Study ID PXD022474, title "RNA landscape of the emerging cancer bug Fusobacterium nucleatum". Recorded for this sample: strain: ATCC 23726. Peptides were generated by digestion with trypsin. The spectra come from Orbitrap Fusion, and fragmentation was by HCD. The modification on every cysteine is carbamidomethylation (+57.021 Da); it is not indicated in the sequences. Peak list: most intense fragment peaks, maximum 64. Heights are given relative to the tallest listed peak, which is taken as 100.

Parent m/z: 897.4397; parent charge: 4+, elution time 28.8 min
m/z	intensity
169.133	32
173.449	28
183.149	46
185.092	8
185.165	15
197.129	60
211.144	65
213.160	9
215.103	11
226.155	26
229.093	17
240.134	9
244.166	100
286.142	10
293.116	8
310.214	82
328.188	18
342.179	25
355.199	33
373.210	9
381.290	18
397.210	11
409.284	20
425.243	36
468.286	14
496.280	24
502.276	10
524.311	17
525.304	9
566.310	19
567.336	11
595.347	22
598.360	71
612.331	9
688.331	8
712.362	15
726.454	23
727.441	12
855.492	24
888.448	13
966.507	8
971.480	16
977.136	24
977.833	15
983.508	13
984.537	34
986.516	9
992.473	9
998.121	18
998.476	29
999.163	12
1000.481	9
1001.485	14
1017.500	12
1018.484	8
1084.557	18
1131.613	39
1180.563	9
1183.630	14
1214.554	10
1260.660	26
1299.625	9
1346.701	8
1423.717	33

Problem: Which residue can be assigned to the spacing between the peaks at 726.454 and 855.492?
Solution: Taking the difference yields 129.038, in agreement with glutamate (E), residue mass 129.043.

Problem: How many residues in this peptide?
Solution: The peptide has 31 residues.

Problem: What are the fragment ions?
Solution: y2 (244.166) | b3 (310.214) | y5 (598.360) | int PL (211.144) | b2 (197.129) | int PL-CO (183.149) | y9 (1131.613) | int PLVD (425.243) | y8 (984.537) | y11 (1423.717) | y3-H2O (355.199) | a2 (169.133) | y2-H2O (226.155) | y10 (1260.660) | int PLVDA (496.280) | y7 (855.492) | y6 (726.454) | b6 (595.347) | b4 (409.284) | y9²⁺ (566.310) | int LVD (328.188) | a4 (381.290) | b5 (524.311) | y11²⁺ (712.362) | int LV-CO (185.165) | b10 (983.508) | int VD (215.103) | int VDA (286.142) | y3 (373.210) | int LV (213.160) | int PS (185.092) | int YE (293.116)

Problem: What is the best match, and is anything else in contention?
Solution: VPLVDAPSFGIM(ox)NTKDDM(ox)SIYEFEEKPKEPK
Probability correct: 99%

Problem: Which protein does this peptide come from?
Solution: Glucose-1-phosphate adenylyltransferase (glgC, Q8RF63), residues 159 to 189.

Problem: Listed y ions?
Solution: y2, y3, y5, y6, y7, y8, y9, y10 and y11.